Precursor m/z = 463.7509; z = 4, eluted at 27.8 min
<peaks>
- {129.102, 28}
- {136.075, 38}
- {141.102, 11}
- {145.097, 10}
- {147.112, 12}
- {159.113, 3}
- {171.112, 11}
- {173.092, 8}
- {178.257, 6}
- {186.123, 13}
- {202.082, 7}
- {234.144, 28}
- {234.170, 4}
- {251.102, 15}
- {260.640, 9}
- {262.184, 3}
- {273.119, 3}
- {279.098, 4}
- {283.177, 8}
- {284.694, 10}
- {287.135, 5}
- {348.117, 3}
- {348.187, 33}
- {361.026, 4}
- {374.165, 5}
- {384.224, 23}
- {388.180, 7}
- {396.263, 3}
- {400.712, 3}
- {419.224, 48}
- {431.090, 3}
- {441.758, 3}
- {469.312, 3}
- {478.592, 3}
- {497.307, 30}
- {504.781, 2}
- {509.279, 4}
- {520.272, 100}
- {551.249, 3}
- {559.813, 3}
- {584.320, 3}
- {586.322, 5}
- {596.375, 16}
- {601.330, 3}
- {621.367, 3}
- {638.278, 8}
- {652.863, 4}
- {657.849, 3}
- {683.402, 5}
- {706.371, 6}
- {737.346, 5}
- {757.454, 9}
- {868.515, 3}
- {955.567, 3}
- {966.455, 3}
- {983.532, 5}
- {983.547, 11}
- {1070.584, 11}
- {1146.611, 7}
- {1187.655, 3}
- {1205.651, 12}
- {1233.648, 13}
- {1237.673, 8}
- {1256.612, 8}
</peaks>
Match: (+57.02)-TPKIVSGKDYSVTANSK (0.70); or something else (0.30)
Observed mass: 1850.974 Da
Peak labels: 520.272 y5, 419.224 y4, 136.075 imm. Y, 348.187 y3, 497.307 b4, 129.102 y1-H2O, 234.144 y2, 384.224 b3, 596.375 b5, 251.102 YS internal, 186.123 GK internal, 1233.648 b11, 1205.651 a11, 147.112 y1, 983.547 b9, 145.097 TA-CO internal, 260.640 y5 2+, 1256.612 y12, 173.092 TA internal, 1146.611 b10, 388.180 SGKD internal, 202.082 NS internal, 706.371 y7, 287.135 TAN internal, 683.402 b6, 374.165 TANS internal, 279.098 DY internal, 868.515 b8, 601.330 y6-H2O, 657.849 b12-H2O 2+, 469.312 a4, 273.119 ANS internal, 966.455 y9-H2O, 478.592 b13 3+

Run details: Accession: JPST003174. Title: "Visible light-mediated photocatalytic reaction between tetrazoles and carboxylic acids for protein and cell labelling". Conditions of this sample: material: aldolase protein. The peptides result from digestion with trypsin. Method used for fragmentation: HCD.